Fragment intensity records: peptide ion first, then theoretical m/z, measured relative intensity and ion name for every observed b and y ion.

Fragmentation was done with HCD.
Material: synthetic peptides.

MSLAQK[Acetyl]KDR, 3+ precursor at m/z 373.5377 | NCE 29
175.119 44 y1
219.080 8 b2
290.146 16 y2
294.677 8 y4++
358.706 14 y5++
394.225 100 y6++
418.241 29 y3
450.767 36 y7++
494.283 65 y8++
588.346 58 y4
716.405 41 y5
787.442 88 y6

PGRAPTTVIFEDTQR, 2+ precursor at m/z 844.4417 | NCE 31
175.119 26 y1
303.178 5 y2
311.183 32 b3
382.220 14 b4
404.225 100 y3
519.252 19 y4
642.833 5 b12++
757.386 3 b14++
767.405 9 y13++
780.436 11 b8
795.363 10 y6
795.915 6 y14++
893.520 12 b9
908.447 10 y7
1007.516 7 y8
1040.589 5 b10
1108.563 5 y9
1169.631 14 b11
1209.611 3 y10
1284.658 69 b12
1306.664 37 y11
1377.701 26 y12
1385.706 4 b13
1513.765 12 b14

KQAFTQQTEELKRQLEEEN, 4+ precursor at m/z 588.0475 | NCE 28
133.061 100 y1
257.161 4 b2
288.661 11 b5++
328.198 20 b3
352.690 9 b6++
416.719 7 b7++
467.243 7 b8++
475.266 41 b4
523.267 9 y8++
531.764 4 b9++
576.314 41 b5
596.286 4 b10++
644.331 4 y10++
653.681 4 b16+++
696.695 11 b17+++
704.373 26 b6
708.852 24 y11++
739.710 28 b18+++
759.376 57 y12++
823.405 43 y13++
832.431 11 b7

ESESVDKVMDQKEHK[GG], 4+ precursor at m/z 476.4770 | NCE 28
217.082 17 b2
261.156 18 y1
328.180 2 y4++
392.209 43 y5++
398.215 8 y2
419.552 8 y9+++
449.723 28 y6++
457.894 31 y10+++
490.917 24 y11+++
515.243 44 y7++
519.928 100 y12+++
527.257 8 y3
562.942 16 y13+++
564.777 19 y8++
591.953 29 y14+++
628.824 9 y9++
655.352 10 y4
686.338 40 y10++
735.872 7 y11++
775.347 12 b7
779.388 12 y12++
783.411 4 y5
898.438 6 y6

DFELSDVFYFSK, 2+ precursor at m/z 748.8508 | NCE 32
147.113 14 y1
234.145 29 y2
263.103 100 b2
381.213 39 y3
392.145 71 b3
505.229 4 b4
544.277 43 y4
592.261 4 b5
691.345 39 y5
790.413 20 y6
905.440 27 y7
992.472 90 y8
1105.556 53 y9
1234.599 29 y10

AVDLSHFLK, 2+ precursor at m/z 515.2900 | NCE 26
147.113 7 y1
171.113 26 b2
260.197 3 y2
286.140 19 b3
372.724 2 y6++
399.224 2 b4
407.265 5 y3
430.237 24 y7++
479.771 18 y8++
486.256 2 b5
544.324 7 y4
623.315 2 b6
631.356 22 y5
744.440 16 y6
770.383 5 b7
859.467 100 y7
883.467 7 b8
958.536 3 y8

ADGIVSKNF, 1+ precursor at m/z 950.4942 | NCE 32
244.093 38 b3
280.129 28 y2
357.177 100 b4
408.224 41 y3
456.245 40 b5
495.256 59 y4
543.277 18 b6
594.325 24 y5
785.415 30 b8

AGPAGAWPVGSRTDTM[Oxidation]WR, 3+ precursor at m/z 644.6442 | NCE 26
129.066 1 b2
226.119 21 b3
297.156 17 b4
354.177 11 b5
425.214 13 b6
563.259 3 y9++
609.281 4 y4
611.294 8 b7
661.320 59 y11++
662.326 11 b14++
754.359 58 y12++
789.878 29 y13++
818.388 100 y14++
853.907 36 y15++
902.433 8 y16++

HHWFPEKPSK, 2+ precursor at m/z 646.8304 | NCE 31
147.113 8 y1
234.145 11 y2
275.125 100 b2
331.198 64 y3
459.293 20 y4
461.204 21 b3
509.771 1 y8++
530.262 4 b8++
573.778 2 b9++
578.301 50 y9++
588.335 2 y5
608.273 18 b4
685.388 49 y6
832.456 35 y7
834.368 6 b6
962.463 9 b7
1018.536 55 y8
1155.595 8 y9

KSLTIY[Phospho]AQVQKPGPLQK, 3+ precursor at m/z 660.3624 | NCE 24
147.113 13 y1
216.134 10 b2
275.171 4 y2
329.218 10 b3
384.242 8 y7++
393.694 3 b6++
429.212 2 b7++
430.266 4 b4
448.272 9 y8++
485.308 3 y4
493.241 10 b8++
497.806 11 y9++
542.330 2 y5
542.776 6 b9++
543.350 9 b5
561.835 2 y10++
597.354 3 y11++
606.805 3 b10++
639.382 79 y6
670.852 6 b11++
718.869 18 y12++
719.379 12 b12++
747.889 4 b13++
767.477 15 y7
775.411 17 y13++
786.380 6 b6
825.934 53 y14++
852.958 16 b15++
857.417 7 b7
882.476 38 y15++
895.536 13 y8
916.987 29 b16++
925.992 100 y16++
985.475 17 b8
994.604 5 y9
1084.544 14 b9
1212.602 18 b10

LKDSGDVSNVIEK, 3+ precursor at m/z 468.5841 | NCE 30
147.113 18 y1
242.186 9 b2
244.658 2 y4++
276.155 25 y2
301.679 1 y5++
308.650 11 b6++
345.195 3 y6++
357.213 5 b3
358.185 2 b7++
389.239 38 y3
394.729 2 y7++
401.701 3 b8++
444.245 1 b4
458.722 1 b9++
488.308 24 y4
501.267 5 b5
602.351 36 y5
616.294 100 b6
629.320 2 b12++
645.830 6 y12++
689.383 88 y6
715.362 19 b7
788.451 8 y7
802.394 4 b8
916.437 10 b9
960.500 1 y9
1015.505 3 b10

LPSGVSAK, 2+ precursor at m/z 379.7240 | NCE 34
147.113 22 y1
211.144 8 b2
218.150 17 y2
305.182 45 y3
323.182 87 y7++
404.250 7 y4
461.272 30 y5
548.304 100 y6
645.357 35 y7